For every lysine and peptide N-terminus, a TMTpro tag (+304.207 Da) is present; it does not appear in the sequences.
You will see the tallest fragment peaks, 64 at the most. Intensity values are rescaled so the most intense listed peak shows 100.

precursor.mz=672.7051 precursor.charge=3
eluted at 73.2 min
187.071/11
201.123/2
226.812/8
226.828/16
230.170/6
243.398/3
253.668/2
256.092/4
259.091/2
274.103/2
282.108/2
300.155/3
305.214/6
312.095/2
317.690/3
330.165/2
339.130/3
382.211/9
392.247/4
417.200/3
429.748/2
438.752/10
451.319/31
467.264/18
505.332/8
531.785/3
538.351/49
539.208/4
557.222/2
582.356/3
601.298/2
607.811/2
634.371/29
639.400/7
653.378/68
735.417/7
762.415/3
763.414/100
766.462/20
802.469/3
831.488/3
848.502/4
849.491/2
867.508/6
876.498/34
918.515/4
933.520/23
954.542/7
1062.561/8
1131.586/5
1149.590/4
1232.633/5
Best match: SLEELGESTLDSK
ID confidence: 99%
Molecular formula: C74[13C]14H148N16[15N]4O32; Precursor mass error: +0.7 ppm; Matched intensity: 79%; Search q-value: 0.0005; Protein's organism: Bdellovibrio bacteriovorus; Order not shown by the fragments: none
Fragment ions: internal GE at 187.07, internal GES-H2O at 256.09, internal EE at 259.09, internal GES at 274.10, internal ELG at 300.16, cleaved tag at 305.21, internal TLD at 330.17, b1 at 392.25, internal STLD at 417.20, y1 at 451.32, b2 at 505.33, y2 at 538.35, b3 at 634.37, y3 at 653.38, a4 at 735.42, b4 at 763.41, y4 at 766.46, a5 at 848.50, y5-H2O at 849.49, y5 at 867.51, b5 at 876.50, b6 at 933.52, y6 at 954.54, b7 at 1062.56, b8-H2O at 1131.59, b8 at 1149.59, b9-H2O at 1232.63

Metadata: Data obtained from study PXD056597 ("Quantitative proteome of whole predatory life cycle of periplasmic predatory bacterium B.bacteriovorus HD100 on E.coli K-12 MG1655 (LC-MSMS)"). The sample under study is from Bdellovibrio bacteriovorus HD100. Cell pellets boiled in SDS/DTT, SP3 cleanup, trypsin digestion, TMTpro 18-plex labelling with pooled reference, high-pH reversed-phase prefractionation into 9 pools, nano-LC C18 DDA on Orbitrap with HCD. The sample: strain: HD100 and K-12 MG1655; material: cell pellet; genotype: wild type; medium: Ca/HEPES buffer. Digestion was done with trypsin. Mass spectrometer: Orbitrap Fusion Lumos.